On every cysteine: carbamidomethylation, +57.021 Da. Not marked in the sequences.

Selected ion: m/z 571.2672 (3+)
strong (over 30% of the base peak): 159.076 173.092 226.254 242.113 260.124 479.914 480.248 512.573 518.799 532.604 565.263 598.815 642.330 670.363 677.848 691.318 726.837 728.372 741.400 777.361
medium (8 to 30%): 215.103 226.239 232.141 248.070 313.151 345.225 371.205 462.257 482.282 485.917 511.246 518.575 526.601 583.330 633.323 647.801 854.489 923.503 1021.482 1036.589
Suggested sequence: SATASCIS[+79.9663]LASTHLGR (99%)
Calculated monoisotopic mass: 1710.7760 Da
Explained intensity: 72%
Bond coverage: 11 of 15
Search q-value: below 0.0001
Residues the ladder does not order: S1-A2, A4-S5, C6-I7, G15-R16
Fragment assignments: 232.14 y2, 345.23 y3, 482.28 y4, 583.33 y5, 670.36 y6, 741.40 y7, 371.21 y7²⁺, 854.49 y8, 1021.48 y9, 511.25 y9²⁺, 647.80 y11²⁺, 726.84 y13²⁺, 777.36 y14²⁺, 518.58 y14³⁺, 159.08 b2, 260.12 b3, 923.50 y9-H3PO4, 462.26 y9-H3PO4²⁺, 1036.59 y10-H3PO4, 518.80 y10-H3PO4²⁺, 598.82 y11-H3PO4²⁺, 642.33 y12-H3PO4²⁺, 677.85 y13-H3PO4²⁺, 728.37 y14-H3PO4²⁺, 242.11 b3-H2O, 313.15 b4-H2O, 565.26 precursor-H2O³⁺, 173.09 AT internal, 248.07 SC internal

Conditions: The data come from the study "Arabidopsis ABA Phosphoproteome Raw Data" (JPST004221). The sample was taken from Arabidopsis thaliana. Proteolysis: trypsin. Which instrument and fragmentation? Q Exactive and HCD.